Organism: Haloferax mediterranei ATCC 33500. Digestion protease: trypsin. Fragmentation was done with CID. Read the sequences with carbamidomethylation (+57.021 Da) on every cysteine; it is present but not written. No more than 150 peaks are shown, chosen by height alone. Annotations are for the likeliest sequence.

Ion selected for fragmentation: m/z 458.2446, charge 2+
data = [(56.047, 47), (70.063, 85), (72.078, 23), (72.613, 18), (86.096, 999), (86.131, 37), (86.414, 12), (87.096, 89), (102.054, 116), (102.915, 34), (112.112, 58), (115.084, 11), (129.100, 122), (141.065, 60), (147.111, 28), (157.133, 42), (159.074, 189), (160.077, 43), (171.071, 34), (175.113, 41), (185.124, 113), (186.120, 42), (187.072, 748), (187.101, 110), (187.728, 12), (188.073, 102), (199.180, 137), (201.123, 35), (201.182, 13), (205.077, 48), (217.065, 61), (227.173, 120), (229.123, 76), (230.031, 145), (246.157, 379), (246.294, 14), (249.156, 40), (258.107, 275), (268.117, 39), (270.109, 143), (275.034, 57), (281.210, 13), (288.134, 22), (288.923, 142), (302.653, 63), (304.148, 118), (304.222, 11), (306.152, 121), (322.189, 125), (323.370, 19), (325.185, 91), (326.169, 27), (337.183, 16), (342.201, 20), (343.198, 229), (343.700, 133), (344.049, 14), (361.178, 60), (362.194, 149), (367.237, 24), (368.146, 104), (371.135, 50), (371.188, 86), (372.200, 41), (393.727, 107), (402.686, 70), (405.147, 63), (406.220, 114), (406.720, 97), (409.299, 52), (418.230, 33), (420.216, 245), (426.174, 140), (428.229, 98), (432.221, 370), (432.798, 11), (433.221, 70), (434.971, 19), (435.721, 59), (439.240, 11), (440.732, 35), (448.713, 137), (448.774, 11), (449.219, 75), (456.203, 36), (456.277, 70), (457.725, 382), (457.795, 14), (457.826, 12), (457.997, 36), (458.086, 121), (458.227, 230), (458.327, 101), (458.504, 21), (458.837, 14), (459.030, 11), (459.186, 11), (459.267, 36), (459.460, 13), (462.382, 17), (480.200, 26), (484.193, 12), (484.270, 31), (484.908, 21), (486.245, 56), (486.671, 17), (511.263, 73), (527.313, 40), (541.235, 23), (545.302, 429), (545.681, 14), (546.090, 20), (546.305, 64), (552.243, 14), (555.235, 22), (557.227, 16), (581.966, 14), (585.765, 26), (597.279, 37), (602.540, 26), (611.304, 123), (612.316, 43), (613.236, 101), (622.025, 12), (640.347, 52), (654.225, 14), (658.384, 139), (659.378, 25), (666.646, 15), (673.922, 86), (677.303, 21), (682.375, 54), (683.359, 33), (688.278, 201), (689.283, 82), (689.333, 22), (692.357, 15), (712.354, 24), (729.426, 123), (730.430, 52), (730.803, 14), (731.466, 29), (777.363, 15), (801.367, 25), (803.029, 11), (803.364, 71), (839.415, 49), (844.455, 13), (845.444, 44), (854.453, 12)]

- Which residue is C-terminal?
  Residue: arginine (R).

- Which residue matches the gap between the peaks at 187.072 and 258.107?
  The gap is 71.035, which matches alanine (A), residue mass 71.037.

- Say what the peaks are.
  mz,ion
86.096,imm. L/I
159.074,a2
160.077,a2 isotope
187.072,b2
188.073,b2 isotope
246.157,y2
258.107,b3
343.198,a4
361.178,y3
371.188,b4
432.221,y4
433.221,y4 isotope
456.277,a5
484.270,b5
545.302,y5
546.305,y5 isotope
658.384,y6
729.426,y7
730.430,y7 isotope
844.455,y8

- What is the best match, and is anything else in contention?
  ADALLADAR, highly likely

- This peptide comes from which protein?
  Phosphoglucomutase/phosphomannomutase (pmm_1, I3R6F5), residues 430 to 438 (shared; other genes: 1).

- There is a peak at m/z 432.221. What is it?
  Ion y4 is the peak at m/z 432.221: the last 4 residues (ADAR), charge 1+.

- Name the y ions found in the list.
  y2, y3, y4, y5, y6, y7 and y8.